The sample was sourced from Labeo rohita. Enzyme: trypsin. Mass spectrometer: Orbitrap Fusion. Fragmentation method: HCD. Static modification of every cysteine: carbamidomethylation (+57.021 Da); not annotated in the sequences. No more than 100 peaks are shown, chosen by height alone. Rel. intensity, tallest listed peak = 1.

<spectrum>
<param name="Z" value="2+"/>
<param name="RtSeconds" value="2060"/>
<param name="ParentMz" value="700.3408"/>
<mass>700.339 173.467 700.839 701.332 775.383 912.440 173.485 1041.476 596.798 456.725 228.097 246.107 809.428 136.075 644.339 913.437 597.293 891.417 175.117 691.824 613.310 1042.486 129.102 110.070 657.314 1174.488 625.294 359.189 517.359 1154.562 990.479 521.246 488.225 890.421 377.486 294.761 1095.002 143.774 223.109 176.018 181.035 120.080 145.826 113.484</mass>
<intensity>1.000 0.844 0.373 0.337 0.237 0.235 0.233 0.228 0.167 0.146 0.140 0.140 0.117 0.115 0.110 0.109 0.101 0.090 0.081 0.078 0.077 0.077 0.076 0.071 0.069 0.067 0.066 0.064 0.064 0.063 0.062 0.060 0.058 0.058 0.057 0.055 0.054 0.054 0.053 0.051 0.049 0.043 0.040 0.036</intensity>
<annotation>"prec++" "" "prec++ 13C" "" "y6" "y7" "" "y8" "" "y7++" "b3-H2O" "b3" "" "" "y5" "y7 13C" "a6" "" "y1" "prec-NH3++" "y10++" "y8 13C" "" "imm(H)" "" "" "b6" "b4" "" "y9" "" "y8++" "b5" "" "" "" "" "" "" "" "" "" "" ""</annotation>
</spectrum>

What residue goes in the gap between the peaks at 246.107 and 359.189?
The peaks are 113.082 apart, matching leucine or isoleucine (L/I) with residue mass 113.084.

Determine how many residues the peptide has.
12 residues in total.

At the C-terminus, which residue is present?
Arginine (R).

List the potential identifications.
SSALEHMNQNLR
Confidence: almost certain, 99%
Competing matches: none close

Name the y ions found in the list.
y1, y5, y6, y7, y8, y9 and y10.

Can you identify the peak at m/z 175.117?
Ion: y1. m/z: 175.117. Corresponds to the last residue (R), charge 1+.

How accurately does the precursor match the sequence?
The m/z calculates to 700.3410, so the error is -0.2 ppm.